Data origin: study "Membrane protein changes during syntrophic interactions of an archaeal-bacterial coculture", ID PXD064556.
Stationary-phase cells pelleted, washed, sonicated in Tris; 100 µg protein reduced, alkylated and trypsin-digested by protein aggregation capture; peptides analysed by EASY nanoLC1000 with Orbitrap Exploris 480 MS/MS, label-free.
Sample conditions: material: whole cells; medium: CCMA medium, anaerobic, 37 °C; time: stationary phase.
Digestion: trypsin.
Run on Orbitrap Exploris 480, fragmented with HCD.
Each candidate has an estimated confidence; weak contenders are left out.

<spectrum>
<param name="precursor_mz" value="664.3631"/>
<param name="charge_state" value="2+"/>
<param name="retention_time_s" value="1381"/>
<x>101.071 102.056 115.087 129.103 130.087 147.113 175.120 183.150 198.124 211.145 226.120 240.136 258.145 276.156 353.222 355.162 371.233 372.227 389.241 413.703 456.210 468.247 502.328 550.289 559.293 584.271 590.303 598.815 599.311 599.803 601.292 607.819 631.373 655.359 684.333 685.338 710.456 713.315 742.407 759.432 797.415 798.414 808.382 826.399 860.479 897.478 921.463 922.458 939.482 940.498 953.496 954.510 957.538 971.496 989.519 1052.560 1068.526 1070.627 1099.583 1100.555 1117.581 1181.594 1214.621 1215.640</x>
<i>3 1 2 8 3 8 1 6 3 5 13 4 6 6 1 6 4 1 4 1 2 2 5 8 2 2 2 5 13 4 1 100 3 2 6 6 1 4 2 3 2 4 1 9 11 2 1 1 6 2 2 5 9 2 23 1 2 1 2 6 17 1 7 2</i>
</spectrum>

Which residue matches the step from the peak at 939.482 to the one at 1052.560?
Delta = 113.078; match: leucine or isoleucine (L/I) (residue mass 113.084).

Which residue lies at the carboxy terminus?
The residue is lysine (K).

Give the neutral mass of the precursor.
Result 1326.712 Da; calc: (m/z − 1.00728) × 2.

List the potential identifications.
IPQETQELLEK
Assignment confidence: 0.99

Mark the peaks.
147.113,y1
276.156,y2
389.241,y3
502.328,y4
631.373,y5
759.432,y6
860.479,y7
989.519,y8
1117.581,y9
559.293,y9^2+
1214.621,y10
607.819,y10^2+
211.145,b2
468.247,b4
826.399,b7
939.482,b8
1052.560,b9
129.103,y1-H2O
130.087,y1-NH3
258.145,y2-H2O
371.233,y3-H2O
742.407,y6-NH3
1100.555,y9-NH3
550.289,y9-H2O^2+
598.815,y10-H2O^2+
599.311,y10-NH3^2+
808.382,b7-H2O
921.463,b8-H2O
922.458,b8-NH3
183.150,a2
655.359,precursor-H2O^2+
198.124,internal PQ-CO
226.120,internal PQ
355.162,internal PQE
456.210,internal PQET
584.271,internal PQETQ
713.315,internal PQETQE
101.071,imm. Q
102.056,imm. E

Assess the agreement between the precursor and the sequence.
With a calculated m/z of 664.3588, the error comes to +6.4 ppm.

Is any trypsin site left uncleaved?
No site was missed.